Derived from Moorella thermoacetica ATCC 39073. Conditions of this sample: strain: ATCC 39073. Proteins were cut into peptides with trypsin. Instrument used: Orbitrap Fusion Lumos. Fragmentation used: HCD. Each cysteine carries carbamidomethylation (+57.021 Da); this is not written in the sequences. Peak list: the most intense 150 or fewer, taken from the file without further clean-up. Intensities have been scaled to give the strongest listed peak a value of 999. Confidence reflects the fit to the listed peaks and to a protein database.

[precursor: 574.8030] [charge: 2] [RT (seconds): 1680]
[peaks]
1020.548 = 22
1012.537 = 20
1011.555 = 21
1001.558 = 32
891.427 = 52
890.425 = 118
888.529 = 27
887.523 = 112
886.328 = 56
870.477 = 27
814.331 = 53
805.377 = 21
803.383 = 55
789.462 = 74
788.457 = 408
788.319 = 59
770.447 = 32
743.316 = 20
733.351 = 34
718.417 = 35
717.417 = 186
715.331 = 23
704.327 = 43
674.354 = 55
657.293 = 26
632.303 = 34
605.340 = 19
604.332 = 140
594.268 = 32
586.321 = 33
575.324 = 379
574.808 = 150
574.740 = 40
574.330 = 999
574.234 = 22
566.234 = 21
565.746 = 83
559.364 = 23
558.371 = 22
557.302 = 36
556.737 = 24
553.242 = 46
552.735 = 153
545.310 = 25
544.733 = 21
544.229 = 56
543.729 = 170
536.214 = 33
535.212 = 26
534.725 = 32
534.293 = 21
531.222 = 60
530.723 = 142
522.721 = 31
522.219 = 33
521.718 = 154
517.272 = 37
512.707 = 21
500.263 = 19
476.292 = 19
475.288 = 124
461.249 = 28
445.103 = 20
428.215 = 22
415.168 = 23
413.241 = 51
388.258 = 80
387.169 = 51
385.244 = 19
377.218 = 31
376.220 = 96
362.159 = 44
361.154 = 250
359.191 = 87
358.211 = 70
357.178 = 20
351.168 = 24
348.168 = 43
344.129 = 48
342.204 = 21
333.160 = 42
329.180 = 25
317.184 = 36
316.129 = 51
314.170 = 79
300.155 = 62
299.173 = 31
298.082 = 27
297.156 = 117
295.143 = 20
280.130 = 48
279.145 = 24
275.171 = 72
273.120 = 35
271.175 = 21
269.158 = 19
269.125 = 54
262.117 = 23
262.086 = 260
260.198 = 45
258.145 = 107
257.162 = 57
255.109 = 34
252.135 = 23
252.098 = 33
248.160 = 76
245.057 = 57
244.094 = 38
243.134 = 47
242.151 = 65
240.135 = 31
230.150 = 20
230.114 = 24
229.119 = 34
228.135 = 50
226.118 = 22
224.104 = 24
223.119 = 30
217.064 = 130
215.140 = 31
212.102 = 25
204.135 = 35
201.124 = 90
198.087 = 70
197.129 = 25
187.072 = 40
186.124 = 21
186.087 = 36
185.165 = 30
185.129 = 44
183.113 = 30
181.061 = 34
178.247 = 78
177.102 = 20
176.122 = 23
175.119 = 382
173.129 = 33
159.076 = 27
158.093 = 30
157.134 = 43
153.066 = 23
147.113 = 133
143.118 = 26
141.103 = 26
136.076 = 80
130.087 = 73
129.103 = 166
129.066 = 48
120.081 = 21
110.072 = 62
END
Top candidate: M(+15.99)NVALEVQTK - 99%
Mods: oxidation on M1
Molecular formula: C48H85N13O17S
Monoisotopic mass: 1147.5907 Da
Error: +0.6 ppm
Explained intensity: 33%
Backbone bonds with an ion: 9 of 9
Source protein: Gamma-glutamyl phosphate reductase (proA, Q2RKZ6)
Neutral mass: 1147.591 Da
Order taken from the database: none
Labelled peaks:
129.10 y1-H2O
130.09 y1-NH3
147.11 y1
198.09 b2-CH4SO
230.15 y2-H2O
245.06 b2-NH3
248.16 y2
262.09 b2
297.16 b3-CH4SO
314.17 ALE internal
329.18 VQT internal
333.16 a3
342.20 LEV internal
344.13 b3-NH3
357.18 EVQ internal
358.21 y3-H2O
359.19 y3-NH3
361.15 b3
362.16 b3 iso1
376.22 y3
413.24 VALE internal
415.17 b4-NH3
475.29 y4
476.29 y4 iso1
574.81 precursor^2+
586.32 y5-H2O
604.33 y5
605.34 y5 iso1
657.29 b6-NH3
717.42 y6
718.42 y6 iso1
770.45 y7-H2O
788.46 y7
789.46 y7 iso1
887.52 y8
888.53 y8 iso1
1001.56 y9